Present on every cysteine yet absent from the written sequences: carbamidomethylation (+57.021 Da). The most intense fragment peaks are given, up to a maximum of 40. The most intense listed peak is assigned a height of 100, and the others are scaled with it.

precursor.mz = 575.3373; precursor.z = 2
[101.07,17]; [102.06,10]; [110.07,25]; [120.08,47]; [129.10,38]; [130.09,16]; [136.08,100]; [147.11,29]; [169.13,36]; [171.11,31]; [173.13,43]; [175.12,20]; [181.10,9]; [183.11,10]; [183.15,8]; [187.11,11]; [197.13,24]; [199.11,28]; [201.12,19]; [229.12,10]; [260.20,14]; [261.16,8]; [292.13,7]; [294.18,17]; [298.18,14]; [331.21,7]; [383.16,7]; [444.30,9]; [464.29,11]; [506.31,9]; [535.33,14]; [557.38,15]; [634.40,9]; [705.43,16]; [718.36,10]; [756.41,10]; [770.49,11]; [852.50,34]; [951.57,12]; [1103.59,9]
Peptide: TPVFAVAGLFK
P(correct): 0.99
Modifications: none
Theoretical neutral mass: 1148.6594 Da
Mass error: +0.6 ppm
Bond coverage: 8 of 10
Taxon: Candida albicans
Order taken from the database: T1-P2, G8-L9
Peak annotations:
- 120.08: imm. F
- 129.10: y1-H2O
- 130.09: y1-NH3
- 147.11: y1
- 171.11: a2
- 181.10: b2-H2O
- 199.11: b2
- 294.18: y2
- 298.18: b3
- 464.29: y4
- 535.33: y5
- 634.40: y6
- 705.43: y7
- 852.50: y8
- 951.57: y9

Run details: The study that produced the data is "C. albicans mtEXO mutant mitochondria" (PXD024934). The sample comes from Candida albicans. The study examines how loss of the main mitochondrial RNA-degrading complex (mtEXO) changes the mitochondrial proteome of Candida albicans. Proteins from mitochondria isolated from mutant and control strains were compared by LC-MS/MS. Sample details: material: isolated mitochondria; extract: FASP trypsin digest. Proteolysis was carried out with trypsin. MS instrument: LTQ Orbitrap Elite | fragmentation: HCD.